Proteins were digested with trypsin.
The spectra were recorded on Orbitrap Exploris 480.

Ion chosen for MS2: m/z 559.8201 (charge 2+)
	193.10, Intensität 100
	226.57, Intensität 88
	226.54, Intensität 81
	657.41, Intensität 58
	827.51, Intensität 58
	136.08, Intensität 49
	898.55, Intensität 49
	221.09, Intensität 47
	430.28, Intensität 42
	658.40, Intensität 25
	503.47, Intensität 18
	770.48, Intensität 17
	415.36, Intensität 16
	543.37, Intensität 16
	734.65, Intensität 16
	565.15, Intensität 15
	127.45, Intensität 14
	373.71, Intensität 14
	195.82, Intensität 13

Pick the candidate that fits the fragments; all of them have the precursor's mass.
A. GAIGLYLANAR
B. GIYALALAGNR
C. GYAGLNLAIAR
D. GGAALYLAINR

Answer: C

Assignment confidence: 99%
Ions assigned: a2 at 193.10, y6 at 657.41, y8 at 827.51, imm. Y at 136.08, y9 at 898.55, b2 at 221.09, y4 at 430.28, y5 at 543.37